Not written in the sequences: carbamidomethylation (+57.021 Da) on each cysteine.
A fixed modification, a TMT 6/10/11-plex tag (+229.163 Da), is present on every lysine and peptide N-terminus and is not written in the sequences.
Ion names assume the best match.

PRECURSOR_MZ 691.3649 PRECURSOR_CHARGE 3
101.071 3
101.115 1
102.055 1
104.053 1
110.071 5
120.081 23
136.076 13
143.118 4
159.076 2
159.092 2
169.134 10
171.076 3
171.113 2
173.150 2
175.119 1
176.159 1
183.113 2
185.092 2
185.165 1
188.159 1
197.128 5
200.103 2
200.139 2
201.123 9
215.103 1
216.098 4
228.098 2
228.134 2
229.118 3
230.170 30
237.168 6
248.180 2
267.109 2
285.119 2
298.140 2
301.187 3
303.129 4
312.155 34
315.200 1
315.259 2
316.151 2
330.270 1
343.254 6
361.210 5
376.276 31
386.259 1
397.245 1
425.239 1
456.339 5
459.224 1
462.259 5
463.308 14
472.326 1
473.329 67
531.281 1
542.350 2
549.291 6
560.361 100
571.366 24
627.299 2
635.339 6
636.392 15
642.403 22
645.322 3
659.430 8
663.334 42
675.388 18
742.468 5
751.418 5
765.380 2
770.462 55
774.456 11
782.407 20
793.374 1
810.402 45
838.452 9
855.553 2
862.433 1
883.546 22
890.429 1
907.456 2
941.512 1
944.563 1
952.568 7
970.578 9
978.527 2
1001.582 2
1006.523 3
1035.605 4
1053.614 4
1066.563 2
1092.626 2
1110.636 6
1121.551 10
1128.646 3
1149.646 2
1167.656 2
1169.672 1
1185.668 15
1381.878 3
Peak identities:
376.276	y1 +K
473.329	y2 +P
237.168	y2²⁺
636.392	y3 +Y
751.418	y4 +D
838.452	y5 +S
1066.563	y7 +DL
361.210	b1 +M
462.259	b2 +T
549.291	b3 +S
663.334	b4 +N
810.402	b5 +F
907.456	b6 +P
1006.523	b7 +V
1121.551	b8 +D
531.281	b3-H2O
645.322	b4-H2O
793.374	b5-NH3
890.429	b6-NH3
635.339	a4
782.407	a5
978.527	a7
285.119	internal TSN-H2O
298.140	internal DLS-H2O
303.129	internal TSN
312.155	internal PVD
316.151	internal DLS
425.239	internal PVDL
459.224	internal FPVD
627.299	internal PVDLSD
104.053	immonium M
120.081	immonium F
136.076	immonium Y
230.170	cleaved tag
Candidates, best first:
#1 MTSNFPVDLSDYPK | 0.99
Calculated mass: 2071.0702 Da; Precursor mass error: +1.3 ppm; Share of listed intensity explained: 47%; Source protein: Apolipoprotein B-100 (APOB, P04114); Position in protein: 1189-1202; Protein's organism: Homo sapiens; Residues whose order the peaks leave open: none

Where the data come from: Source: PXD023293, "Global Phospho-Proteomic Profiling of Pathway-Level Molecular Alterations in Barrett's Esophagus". The sample comes from Homo sapiens. Conditions of this sample: material: esophageal biopsy; multiplexed: Barrett's esophagus, paired adjacent normal and non-Barrett's control biopsies. Protease used: trypsin. Measurements were performed with Q Exactive HF-X as the instrument. Processing: isotope clusters collapsed and converted to charge 1; other peaks left as measured.